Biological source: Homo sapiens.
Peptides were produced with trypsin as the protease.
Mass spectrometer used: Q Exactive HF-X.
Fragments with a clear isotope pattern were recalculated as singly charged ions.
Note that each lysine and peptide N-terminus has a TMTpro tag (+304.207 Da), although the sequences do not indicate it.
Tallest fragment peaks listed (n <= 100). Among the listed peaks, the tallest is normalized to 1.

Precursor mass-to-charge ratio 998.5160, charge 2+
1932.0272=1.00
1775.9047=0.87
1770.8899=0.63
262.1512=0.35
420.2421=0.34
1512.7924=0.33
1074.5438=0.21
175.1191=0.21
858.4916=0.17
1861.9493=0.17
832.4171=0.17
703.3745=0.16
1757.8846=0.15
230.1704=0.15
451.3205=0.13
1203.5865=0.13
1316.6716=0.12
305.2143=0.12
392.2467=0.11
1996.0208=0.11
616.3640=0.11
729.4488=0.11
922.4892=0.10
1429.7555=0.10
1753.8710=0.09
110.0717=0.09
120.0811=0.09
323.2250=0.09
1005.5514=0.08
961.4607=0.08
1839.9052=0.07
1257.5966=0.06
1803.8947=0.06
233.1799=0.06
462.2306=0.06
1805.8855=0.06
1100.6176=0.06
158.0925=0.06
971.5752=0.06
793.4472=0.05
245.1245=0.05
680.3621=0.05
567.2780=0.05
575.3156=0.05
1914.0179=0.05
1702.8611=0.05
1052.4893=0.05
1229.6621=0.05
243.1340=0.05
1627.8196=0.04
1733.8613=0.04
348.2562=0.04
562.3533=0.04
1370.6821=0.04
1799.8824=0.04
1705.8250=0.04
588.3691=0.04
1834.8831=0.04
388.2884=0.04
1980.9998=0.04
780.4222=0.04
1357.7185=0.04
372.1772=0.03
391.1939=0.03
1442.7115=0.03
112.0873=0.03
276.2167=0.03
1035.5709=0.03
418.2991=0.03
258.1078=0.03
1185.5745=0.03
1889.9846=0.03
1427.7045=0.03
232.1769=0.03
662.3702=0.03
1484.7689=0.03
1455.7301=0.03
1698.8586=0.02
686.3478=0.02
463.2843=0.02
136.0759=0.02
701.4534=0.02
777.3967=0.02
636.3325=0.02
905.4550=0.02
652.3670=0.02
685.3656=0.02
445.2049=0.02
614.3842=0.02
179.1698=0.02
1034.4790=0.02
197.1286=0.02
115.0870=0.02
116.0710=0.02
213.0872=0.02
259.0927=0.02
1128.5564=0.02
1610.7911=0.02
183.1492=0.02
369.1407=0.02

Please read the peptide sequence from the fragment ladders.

The precursor ion (m/z 998.5160, charge 2+) has a neutral mass of 1995.017 Da.

y ions: C-terminus first, starting mass water plus a proton (19.018):
y1 175.1191: +156.1013 = R
y2 262.1512: +87.0321 = S
y3 391.1939: +129.0427 = E
y4 462.2306: +71.0367 = A
y5 575.3156: +113.0850 = L/I
y6 703.3745: +128.0589 = Q
y7 832.4171: +129.0426 = E
y8 961.4607: +129.0436 = E
y9 1074.5438: +113.0831 = L/I
y10 1203.5865: +129.0427 = E
y11 1316.6716: +113.0851 = L/I
y12 1429.7555: +113.0839 = L/I
Final y -> MH+: 566.27 = a gap (could be D + M(+15.99), or M + M, after taking off the terminal +304.21, in either order)

For the b series, read from the N-terminus and start from a proton (1.007):
b1 420.2421: +419.2348 = D with the terminal +304.21
b2 567.2780: +147.0359 = M(+15.99)
b3 680.3621: +113.0841 = L/I
b4 793.4472: +113.0851 = L/I
b5 922.4892: +129.0420 = E
b6 1035.5709: +113.0817 = L/I

matched_peptide = DM(ox)LLELEEQLAESR; calculated_mass = 1995.016 Da. These steps cannot tell L from I.

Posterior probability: 99%
Explained peaks:
m/z 262.15: y2+
m/z 420.24: b1+
m/z 1512.79: y13-CH4SO+
m/z 1074.54: y9+
m/z 175.12: y1+
m/z 858.49: b5-CH4SO+
m/z 832.42: y7+
m/z 703.37: y6+
m/z 1203.59: y10+
m/z 1316.67: y11+
m/z 305.21: cleaved tag
m/z 392.25: a1+
m/z 1996.02: precursor+
m/z 616.36: b3-CH4SO+
m/z 729.45: b4-CH4SO+
m/z 922.49: b5+
m/z 1429.76: y12+
m/z 961.46: y8+
m/z 1803.89: b13-H2O+
m/z 462.23: y4+
m/z 1100.62: b7-CH4SO+
m/z 158.09: y1-NH3+
m/z 971.58: b6-CH4SO+
m/z 793.45: b4+
m/z 245.12: y2-NH3+
m/z 680.36: b3+
m/z 567.28: b2+
m/z 575.32: y5+
m/z 1229.66: b8-CH4SO+
m/z 1357.72: b9-CH4SO+
m/z 372.18: ELE internal
m/z 391.19: y3+
m/z 112.09: imm R-NH3
m/z 1035.57: b6+
m/z 1185.57: y10-H2O+
m/z 686.35: y6-NH3+
m/z 652.37: a3+
m/z 685.37: y6-H2O+
m/z 445.20: y4-NH3+